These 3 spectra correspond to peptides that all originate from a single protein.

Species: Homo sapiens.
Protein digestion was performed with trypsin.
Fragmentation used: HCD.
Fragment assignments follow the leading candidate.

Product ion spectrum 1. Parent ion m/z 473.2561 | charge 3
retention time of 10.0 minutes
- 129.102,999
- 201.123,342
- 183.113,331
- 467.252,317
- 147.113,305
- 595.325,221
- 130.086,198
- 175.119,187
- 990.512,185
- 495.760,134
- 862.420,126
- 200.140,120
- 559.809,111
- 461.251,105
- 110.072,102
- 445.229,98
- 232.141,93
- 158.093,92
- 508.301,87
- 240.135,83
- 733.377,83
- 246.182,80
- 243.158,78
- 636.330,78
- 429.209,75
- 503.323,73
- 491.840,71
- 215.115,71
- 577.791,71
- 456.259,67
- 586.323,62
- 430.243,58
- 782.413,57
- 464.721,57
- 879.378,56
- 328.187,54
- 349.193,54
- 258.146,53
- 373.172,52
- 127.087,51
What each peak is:
147.113	y1 +K
246.182	y2 +V
503.323	y4 +EK
733.377	y6 +DD
862.420	y7 +E
990.512	y8 +K
495.760	y8 2+
559.809	y9 2+ +K
595.325	y10 2+ +A
430.243	y11 3+ +V
636.330	b11 2+
129.102	y1-H2O
130.086	y1-NH3
243.158	y4-H2O 2+
586.323	y10-H2O 2+
782.413	b7-H2O
577.791	b10-H2O 2+
201.123	a2
467.252	precursor-H2O 3+
200.140	internal AK
240.135	internal KE-H2O
258.146	internal KE
373.172	internal KED
First choice: EVAKKEDDEKVK [99%]

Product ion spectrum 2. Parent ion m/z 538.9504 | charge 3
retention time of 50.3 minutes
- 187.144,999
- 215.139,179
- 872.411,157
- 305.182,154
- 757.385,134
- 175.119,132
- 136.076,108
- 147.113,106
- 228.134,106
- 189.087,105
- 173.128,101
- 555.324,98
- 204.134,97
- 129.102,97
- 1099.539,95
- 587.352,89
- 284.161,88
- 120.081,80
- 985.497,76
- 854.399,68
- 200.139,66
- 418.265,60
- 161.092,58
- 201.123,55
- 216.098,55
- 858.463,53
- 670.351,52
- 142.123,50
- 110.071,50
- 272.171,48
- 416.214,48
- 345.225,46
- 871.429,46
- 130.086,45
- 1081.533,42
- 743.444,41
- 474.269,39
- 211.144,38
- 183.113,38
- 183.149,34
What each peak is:
147.113	y1 +K
204.134	y2 +G
305.182	y3 +T
418.265	y4 +I
555.324	y5 +H
670.351	y6 +N(deam)
757.385	y7 +S
872.411	y8 +D
985.497	y9 +L
1099.539	y10 +N
215.139	b2 +TI
858.463	b8
129.102	y1-H2O
130.086	y1-NH3
201.123	y4-NH3 2+
854.399	y8-H2O
1081.533	y10-H2O
187.144	a2
161.092	internal TS-CO
189.087	internal TS
200.139	internal LN-CO
228.134	internal LN
416.214	internal TSLN
110.071	Imm-H
First choice: TITSLNLDSN(deam)HITGK [99%]

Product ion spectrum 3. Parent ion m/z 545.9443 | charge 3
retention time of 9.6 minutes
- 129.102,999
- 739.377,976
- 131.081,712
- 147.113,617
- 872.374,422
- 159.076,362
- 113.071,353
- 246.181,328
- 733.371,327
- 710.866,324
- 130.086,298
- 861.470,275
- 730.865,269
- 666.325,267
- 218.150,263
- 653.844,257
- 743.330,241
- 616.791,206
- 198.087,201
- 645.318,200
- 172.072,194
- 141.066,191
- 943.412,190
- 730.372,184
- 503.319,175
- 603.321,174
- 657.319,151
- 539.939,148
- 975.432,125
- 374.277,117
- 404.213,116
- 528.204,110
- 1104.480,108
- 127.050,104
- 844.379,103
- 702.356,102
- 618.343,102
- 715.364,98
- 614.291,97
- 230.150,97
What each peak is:
147.113	y1 +K
246.181	y2 +V
374.277	y3 +K
503.319	y4 +E
618.343	y5 +D
733.371	y6 +D
861.470	y7 +K
603.321	y10 2+ +DTK
653.844	y11 2+ +T
710.866	y12 2+ +N
739.377	y13 2+ +G
159.076	b2 +GT
129.102	y1-H2O
130.086	y1-NH3
715.364	y6-H2O
702.356	y12-NH3 2+
730.372	y13-H2O 2+
730.865	y13-NH3 2+
141.066	b2-H2O
198.087	b3-H2O
528.204	b6-H2O
131.081	a2
539.939	precursor-H2O 3+
172.072	internal GN
230.150	internal TK
First choice: GTGNTDTKKDDEKVK [99%]

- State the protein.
  Leiomodin-1 (LMOD1, P29536).

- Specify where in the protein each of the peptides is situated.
  EVAKKEDDEKVK (213-224), GTGNTDTKKDDEKVK (258-272), TITSLNLDSNHITGK (388-402).

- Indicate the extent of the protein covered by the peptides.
  The sequence coverage is 42 of 600 residues, equal to 7%.